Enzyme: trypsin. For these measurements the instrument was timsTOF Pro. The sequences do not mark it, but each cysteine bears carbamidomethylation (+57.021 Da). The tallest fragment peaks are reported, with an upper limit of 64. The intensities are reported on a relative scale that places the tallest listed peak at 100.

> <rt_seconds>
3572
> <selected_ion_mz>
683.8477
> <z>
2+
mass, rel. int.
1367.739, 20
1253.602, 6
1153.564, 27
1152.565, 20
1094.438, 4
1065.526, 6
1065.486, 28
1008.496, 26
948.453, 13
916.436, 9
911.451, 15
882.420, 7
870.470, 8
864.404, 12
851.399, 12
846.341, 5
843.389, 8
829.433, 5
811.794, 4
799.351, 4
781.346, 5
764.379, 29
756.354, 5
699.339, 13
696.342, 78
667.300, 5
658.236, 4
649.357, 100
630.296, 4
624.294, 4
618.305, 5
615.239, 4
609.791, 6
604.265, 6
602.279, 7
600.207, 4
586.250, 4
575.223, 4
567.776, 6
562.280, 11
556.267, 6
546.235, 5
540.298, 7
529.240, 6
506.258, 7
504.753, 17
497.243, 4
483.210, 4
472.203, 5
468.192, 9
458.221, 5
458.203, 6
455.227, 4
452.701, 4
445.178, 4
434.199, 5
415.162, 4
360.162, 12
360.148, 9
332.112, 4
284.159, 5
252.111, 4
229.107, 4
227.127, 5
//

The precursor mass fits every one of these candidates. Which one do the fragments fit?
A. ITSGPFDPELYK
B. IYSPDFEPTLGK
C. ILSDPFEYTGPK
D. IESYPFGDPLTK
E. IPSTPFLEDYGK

A, i.e. ITSGPFDPELYK. Matched b and y ions per candidate: 8 for A, 1 for B, 1 for C, 1 for D and 1 for E.

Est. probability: 99%
Marked peaks:
284.159  b3-H2O
504.753  y8²⁺
567.776  y10-H2O²⁺
586.250  internal PFDPE
618.305  y11-H2O²⁺
649.357  y5
699.339  internal PFDPEL
764.379  y6
911.451  y7
1008.496  y8
1065.526  y9
1152.565  y10
1153.564  y10 isotope
1253.602  y11